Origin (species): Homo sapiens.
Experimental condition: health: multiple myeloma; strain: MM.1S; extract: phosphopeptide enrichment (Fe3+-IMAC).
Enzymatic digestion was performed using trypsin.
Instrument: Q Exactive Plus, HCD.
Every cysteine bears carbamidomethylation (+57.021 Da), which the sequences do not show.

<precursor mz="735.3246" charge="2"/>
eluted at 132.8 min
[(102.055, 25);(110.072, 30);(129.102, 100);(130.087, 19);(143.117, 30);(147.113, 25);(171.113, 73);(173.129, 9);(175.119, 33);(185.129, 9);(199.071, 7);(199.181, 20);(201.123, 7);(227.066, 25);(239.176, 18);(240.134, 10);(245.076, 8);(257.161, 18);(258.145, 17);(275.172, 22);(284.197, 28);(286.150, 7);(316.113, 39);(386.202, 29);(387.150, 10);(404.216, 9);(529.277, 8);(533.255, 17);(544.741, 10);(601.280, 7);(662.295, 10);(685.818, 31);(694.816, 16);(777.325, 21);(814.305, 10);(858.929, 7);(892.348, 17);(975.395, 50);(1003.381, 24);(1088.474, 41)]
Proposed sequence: VAILT(+79.97)DDEEEQK
P(correct): 99%
Other contenders: none found
Modifications: phosphorylation on T5
Precursor mass error: +0.8 ppm
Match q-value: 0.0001
Source protein: Major facilitator superfamily domain-containing protein 6 (MFSD6, Q6ZSS7)
Protein positions: 6-17
Annotation: immonium E (102.055); y1-H2O+ (129.102); y1-NH3+ (130.087); a2+ (143.117); y1+ (147.113); b2+ (171.113); int. AI (185.129); int. DE-H2O (227.066); int. DE (245.076); y2-H2O+ (257.161); y2-NH3+ (258.145); y2+ (275.172); b3+ (284.197); y3-H2O+ (386.202); int. EEQ (387.150); y3+ (404.216); y4+ (533.255); y9-H3PO4++ (544.741); y10-H3PO4++ (601.280); y5+ (662.295); y6+ (777.325); y7+ (892.348); y8-H3PO4+ (975.395); y9-H3PO4+ (1088.474)